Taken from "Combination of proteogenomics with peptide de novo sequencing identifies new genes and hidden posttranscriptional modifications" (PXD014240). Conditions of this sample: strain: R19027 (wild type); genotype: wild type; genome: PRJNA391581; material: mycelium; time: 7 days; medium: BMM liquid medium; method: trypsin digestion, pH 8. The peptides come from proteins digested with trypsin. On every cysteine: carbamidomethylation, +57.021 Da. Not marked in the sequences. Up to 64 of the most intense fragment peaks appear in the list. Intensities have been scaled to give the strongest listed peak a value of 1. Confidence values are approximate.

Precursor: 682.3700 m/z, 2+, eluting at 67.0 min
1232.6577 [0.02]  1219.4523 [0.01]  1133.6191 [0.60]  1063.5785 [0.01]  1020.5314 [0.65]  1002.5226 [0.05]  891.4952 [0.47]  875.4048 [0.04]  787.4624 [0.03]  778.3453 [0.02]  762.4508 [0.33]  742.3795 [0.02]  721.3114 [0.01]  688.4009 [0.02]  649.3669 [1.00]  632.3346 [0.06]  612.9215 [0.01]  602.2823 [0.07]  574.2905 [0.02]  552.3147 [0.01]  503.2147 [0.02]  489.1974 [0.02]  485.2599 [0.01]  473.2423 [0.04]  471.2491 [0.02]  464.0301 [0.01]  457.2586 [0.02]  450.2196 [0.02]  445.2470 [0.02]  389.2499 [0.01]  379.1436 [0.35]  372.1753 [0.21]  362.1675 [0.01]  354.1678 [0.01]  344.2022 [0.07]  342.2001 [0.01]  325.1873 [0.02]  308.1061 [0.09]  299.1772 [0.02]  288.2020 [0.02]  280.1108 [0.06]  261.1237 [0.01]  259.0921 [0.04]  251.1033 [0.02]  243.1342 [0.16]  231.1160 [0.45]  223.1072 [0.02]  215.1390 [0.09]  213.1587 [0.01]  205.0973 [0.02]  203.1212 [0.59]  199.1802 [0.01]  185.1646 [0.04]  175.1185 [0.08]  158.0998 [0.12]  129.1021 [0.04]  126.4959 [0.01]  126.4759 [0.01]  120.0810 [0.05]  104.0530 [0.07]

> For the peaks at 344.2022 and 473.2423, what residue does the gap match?
With a residue mass of 129.0426, glutamate (E) matches the gap of 129.0401.

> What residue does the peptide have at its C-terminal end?
Arginine (R).

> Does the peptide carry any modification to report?
No, nothing to report.

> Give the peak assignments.
104.0530 (M immonium), 175.1185 (y1), 185.1646 (int VI-CO), 203.1212 (a2), 213.1587 (int VI), 215.1390 (int TL), 231.1160 (b2), 243.1342 (int IE), 259.0921 (int EE), 261.1237 (int PY), 288.2020 (y2), 325.1873 (y5++), 342.2001 (int VIE), 344.2022 (b3), 354.1678 (int IEE-H2O), 372.1753 (int IEE), 389.2499 (y3), 445.2470 (a4), 473.2423 (b4), 485.2599 (int IEEI), 552.3147 (y4), 574.2905 (a5), 602.2823 (b5), 632.3346 (y5-NH3), 649.3669 (y5), 762.4508 (y6), 891.4952 (y7), 1002.5226 (y8-H2O), 1020.5314 (y8), 1133.6191 (y9)

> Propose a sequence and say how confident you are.
MVIEEIPYTLR
Chance of being right: 99%

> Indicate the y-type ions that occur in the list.
y1, y2, y3, y4, y5, y6, y7, y8 and y9.

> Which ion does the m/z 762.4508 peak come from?
m/z 762.4508 is due to y6, that is, the last 6 residues (IPYTLR), charge 1+.